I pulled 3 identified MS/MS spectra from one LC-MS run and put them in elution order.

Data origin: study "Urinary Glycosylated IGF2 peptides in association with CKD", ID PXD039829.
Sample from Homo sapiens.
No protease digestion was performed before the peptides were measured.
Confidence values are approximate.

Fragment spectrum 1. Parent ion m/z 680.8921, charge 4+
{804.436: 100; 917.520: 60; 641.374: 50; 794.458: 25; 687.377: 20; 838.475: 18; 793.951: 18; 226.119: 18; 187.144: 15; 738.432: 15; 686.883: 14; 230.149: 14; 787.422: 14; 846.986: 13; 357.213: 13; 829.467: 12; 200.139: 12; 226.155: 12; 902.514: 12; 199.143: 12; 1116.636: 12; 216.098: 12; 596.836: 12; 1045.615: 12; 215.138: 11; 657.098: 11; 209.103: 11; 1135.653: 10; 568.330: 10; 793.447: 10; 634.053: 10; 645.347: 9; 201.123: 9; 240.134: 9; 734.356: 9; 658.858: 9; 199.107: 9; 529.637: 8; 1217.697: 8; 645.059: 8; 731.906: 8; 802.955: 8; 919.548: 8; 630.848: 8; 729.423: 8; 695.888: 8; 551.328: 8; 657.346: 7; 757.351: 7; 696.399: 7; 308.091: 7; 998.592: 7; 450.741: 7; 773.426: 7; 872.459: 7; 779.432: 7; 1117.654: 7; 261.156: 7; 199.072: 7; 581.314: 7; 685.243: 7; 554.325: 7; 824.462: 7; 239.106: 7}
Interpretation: LTKKFSRHHGPTITAKLYGRAPQL 99%
Modifications: none
Monoisotopic mass: 2719.5398 Da
Protein: Protein AMBP (AMBP, P02760)
Organism: Homo sapiens
Explained peaks:
187.144: a2
199.107: int. PT
200.139: int. AK
215.138: b2
226.119: int. PQ
230.149: int. TK
357.213: y3
568.330: b9(2+)
596.836: b10(2+)
641.374: y6
686.883: b12-H2O(2+)
687.377: b12-NH3(2+)
695.888: b12(2+)
787.422: y7-NH3
793.447: y15(2+)
793.951: b14-H2O(2+)
794.458: b14-H2O(2+)+i
802.955: b14(2+)
804.436: y7
829.467: b15-H2O(2+)
838.475: b15(2+)
902.514: b16(2+)
917.520: y8
998.592: b8
1045.615: y9
1116.636: y10
1117.654: b9-H2O
1135.653: b9
1217.697: y11

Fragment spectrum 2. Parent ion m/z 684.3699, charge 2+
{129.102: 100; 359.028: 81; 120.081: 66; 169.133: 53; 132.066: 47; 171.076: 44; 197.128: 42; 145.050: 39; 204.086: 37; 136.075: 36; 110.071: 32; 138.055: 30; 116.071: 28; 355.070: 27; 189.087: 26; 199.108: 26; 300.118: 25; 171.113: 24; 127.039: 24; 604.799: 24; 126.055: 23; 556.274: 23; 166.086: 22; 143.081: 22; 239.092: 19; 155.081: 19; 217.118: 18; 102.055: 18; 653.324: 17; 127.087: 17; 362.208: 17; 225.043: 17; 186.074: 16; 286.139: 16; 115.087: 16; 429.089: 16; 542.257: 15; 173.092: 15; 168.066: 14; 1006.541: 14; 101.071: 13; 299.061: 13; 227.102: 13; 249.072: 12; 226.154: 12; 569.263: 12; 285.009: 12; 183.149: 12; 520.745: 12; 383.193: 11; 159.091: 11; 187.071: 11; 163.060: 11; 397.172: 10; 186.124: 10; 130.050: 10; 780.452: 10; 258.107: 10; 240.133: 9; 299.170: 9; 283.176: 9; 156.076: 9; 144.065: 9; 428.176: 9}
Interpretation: TPLGPKWPEPVF 85%; alternatively another sequence or form 15%
Modifications: none
Monoisotopic mass: 1366.7285 Da
Protein: Mannan-binding lectin serine protease 2 (MASP2, O00187)
Organism: Homo sapiens
Explained peaks:
102.055: immonium E
120.081: immonium F
159.091: immonium W
166.086: y1
171.113: a2
199.108: b2
362.208: y3
780.452: b7
1006.541: b9

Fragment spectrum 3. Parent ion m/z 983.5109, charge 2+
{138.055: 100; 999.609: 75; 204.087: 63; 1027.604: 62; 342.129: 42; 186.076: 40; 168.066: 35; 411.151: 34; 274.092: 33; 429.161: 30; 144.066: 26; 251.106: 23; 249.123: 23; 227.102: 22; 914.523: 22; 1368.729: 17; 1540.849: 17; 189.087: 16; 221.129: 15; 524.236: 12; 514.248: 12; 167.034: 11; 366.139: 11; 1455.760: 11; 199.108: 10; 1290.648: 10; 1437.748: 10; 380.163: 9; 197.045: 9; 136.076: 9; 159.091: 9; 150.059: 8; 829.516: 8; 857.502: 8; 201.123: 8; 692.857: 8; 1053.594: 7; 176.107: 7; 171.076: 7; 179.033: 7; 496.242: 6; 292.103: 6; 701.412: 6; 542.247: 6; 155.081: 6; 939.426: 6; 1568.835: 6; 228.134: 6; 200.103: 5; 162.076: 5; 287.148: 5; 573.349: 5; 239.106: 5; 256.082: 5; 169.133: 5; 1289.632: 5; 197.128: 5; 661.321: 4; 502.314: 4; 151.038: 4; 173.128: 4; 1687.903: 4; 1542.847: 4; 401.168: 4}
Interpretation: FRVVAQGVGIPEDSIFTM 99%
Modifications: none
Monoisotopic mass: 1965.0030 Da
Protein: Protein AMBP (AMBP, P02760)
Organism: Homo sapiens
Explained peaks:
150.059: y1
251.106: y2
287.148: b2-NH3
342.129: int. PED
380.163: y3-H2O
429.161: int. PEDS
502.314: b4
542.247: int. PEDSI
573.349: b5
701.412: b6
857.502: b8
914.523: b9
999.609: a10
1027.604: b10
1368.729: b13
1437.748: b14-H2O
1455.760: b14
1540.849: a15
1568.835: b15